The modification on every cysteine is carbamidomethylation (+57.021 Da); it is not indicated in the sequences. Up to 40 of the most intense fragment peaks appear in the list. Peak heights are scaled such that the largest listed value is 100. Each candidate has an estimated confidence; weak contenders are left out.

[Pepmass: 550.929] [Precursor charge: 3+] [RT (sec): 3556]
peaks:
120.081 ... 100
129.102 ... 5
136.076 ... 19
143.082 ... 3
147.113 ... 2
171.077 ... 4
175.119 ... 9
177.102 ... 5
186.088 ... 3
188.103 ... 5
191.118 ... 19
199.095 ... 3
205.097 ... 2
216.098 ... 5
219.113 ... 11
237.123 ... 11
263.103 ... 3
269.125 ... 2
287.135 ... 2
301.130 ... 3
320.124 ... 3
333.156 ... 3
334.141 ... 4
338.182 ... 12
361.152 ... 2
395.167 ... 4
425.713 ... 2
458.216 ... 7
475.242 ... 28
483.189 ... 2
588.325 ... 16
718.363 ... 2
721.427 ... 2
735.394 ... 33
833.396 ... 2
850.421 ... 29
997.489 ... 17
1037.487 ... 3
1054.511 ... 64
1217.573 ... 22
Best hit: FANTYGFDFIHYR
Reliability: almost certain
Mods: none; Explained intensity: 92%; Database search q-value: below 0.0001; From protein: Uncharacterized protein (FUT82_09000, A0A0B7GVG6); Measured neutral mass: 1649.765 Da; Order taken from the database: F1-A2
Matched peaks: 175.119 y1, 338.182 y2, 475.242 y3, 588.325 y4, 735.394 y5, 850.421 y6, 425.713 y6²⁺, 997.489 y7, 1054.511 y8, 1217.573 y9, 219.113 b2, 333.156 b3, 458.216 y3-NH3, 718.363 y5-NH3, 833.396 y6-NH3, 1037.487 y8-NH3, 191.118 a2, 177.102 int(GF-CO), 186.088 int(AN), 188.103 int(NT-CO), 205.097 int(GF), 216.098 int(NT), 263.103 int(FD), 269.125 int(ANT-H2O), 287.135 int(ANT), 301.130 int(HY), 320.124 int(GFD), 483.189 int(YGFD), 120.081 immonium F, 136.076 immonium Y

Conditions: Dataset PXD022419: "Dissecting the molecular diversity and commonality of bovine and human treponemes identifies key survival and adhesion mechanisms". The sample: organism: Treponema phagedenis; material: cell pellet. The protease used was trypsin. Instrument for these spectra: Q Exactive.